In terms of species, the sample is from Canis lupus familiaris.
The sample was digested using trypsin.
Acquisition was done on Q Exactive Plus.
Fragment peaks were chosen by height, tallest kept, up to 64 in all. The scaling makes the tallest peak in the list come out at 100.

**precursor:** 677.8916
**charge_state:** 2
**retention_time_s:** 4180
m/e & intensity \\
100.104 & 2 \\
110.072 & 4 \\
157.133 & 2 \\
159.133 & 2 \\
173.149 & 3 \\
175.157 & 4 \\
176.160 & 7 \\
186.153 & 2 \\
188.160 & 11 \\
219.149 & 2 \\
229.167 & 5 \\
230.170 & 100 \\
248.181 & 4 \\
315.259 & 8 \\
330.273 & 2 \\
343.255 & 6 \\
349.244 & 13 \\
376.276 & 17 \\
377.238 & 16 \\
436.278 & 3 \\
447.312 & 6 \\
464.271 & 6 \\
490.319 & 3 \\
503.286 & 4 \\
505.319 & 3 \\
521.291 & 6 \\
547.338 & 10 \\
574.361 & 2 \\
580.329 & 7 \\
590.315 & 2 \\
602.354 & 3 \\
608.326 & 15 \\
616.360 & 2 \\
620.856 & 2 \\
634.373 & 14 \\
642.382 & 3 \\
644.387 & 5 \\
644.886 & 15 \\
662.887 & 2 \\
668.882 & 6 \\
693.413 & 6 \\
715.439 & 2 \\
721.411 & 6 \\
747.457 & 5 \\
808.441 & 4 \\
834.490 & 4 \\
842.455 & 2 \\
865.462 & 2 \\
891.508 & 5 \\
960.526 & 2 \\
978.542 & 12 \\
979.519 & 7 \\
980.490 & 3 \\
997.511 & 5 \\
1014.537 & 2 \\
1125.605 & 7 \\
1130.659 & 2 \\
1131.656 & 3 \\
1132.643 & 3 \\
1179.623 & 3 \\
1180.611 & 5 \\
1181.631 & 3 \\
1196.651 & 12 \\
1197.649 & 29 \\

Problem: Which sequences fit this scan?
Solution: [+229.1629]-FSGSISGNK[+229.1629]
Conf.: firm, 99%

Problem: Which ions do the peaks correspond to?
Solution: 230.17 (whole tag); 349.24 (a1); 376.28 (y1); 377.24 (b1); 436.28 (a2); 464.27 (b2); 490.32 (y2); 503.29 (b3-H2O); 521.29 (b3); 547.34 (y3); 580.33 (a4); 590.32 (b4-H2O); 608.33 (b4); 616.36 (y4-H2O); 634.37 (y4); 668.88 (precursor-H2O++); 693.41 (a5); 721.41 (b5); 747.46 (y5); 808.44 (b6); 834.49 (y6); 865.46 (b7); 891.51 (y7); 960.53 (y8-H2O); 978.54 (y8)

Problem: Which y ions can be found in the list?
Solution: y1, y2, y3, y4, y5, y6, y7 and y8.